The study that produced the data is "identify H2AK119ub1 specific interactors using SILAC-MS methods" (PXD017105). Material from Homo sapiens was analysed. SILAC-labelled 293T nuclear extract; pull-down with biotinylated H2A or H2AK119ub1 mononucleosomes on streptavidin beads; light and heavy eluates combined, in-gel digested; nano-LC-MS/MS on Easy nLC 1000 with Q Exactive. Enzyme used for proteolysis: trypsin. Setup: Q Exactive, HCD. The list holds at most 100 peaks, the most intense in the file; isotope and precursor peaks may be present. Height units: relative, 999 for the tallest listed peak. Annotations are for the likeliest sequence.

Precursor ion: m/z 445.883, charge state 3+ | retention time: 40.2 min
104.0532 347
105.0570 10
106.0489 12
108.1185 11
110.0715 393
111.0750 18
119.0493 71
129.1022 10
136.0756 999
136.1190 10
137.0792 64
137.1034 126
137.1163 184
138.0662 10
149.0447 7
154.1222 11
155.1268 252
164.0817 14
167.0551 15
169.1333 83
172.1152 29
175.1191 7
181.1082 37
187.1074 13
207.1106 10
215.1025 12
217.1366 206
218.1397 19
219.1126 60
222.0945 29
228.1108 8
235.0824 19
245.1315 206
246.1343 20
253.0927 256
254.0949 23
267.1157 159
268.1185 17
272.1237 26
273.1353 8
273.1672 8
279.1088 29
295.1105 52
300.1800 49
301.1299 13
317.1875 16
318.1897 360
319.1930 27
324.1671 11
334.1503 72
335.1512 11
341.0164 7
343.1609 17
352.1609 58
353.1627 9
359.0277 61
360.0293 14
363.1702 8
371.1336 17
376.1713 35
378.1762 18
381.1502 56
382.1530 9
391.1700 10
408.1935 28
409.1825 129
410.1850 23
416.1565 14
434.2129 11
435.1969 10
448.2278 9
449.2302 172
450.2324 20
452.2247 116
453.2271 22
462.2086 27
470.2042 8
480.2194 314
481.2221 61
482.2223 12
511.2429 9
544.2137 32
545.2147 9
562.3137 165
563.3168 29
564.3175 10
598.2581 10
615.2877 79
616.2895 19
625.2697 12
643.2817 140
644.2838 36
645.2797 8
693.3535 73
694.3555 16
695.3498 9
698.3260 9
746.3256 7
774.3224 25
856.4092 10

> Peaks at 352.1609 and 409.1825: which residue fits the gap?
The peaks are 57.0216 apart, matching glycine (G) with residue mass 57.0215.

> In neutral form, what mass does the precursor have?
1334.627 Da, where the mass equals 3 times (m/z − 1.00728).

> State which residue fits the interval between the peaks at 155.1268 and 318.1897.
The step is 163.0629; tyrosine (Y) has residue mass 163.0633 and matches it.

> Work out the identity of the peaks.
y1 155.1268, y2 318.1897, y3 449.2302, y4 562.3137, y5 693.3535, y6 856.4092, b2 253.0927, b3 352.1609, b4 409.1825, b5 480.2194, b6 643.2817, b7 774.3224, y1-H2O 137.1163, y2-H2O 300.1800, b2-H2O 235.0824, b3-H2O 334.1503, b4-H2O 391.1700, b5-H2O 462.2086, b6-H2O 625.2697, b8-H2O(2+) 435.1969, a3 324.1671, a5 452.2247, a6 615.2877, a7 746.3256, internal DV-CO 187.1074, internal DV 215.1025, internal ML-CO 217.1366, internal ML 245.1315, internal YM-CO 267.1157, internal DVG 272.1237, internal YM 295.1105, internal DVGA 343.1609, internal MLM 376.1713, internal YML 408.1935, Imm-M 104.0532, Imm-H 110.0715, Imm-Y 136.0756, Imm-M isotope 105.0570, Imm-H isotope 111.0750, Imm-Y isotope 137.0792, internal ML-CO isotope 218.1397, internal ML isotope 246.1343, b2 isotope 254.0949, internal YM-CO isotope 268.1185, y2 isotope 319.1930, b3-H2O isotope 335.1512, b3 isotope 353.1627, b4 isotope 410.1850, y3 isotope 450.2324, a5 isotope 453.2271, b5 isotope 481.2221, b5 2nd isotope 482.2223, y4 isotope 563.3168, y4 2nd isotope 564.3175, a6 isotope 616.2895, b6 isotope 644.2838, y5 isotope 694.3555

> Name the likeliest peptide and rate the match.
* HDVGAYMLMYK[Label:13C(6)15N(2)] [very high]

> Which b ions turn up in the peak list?
b2, b3, b4, b5, b6 and b7.

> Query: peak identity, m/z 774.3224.
The ion b7 gives the peak at m/z 774.3224; it corresponds to the first 7 residues (HDVGAYM), charge 1+.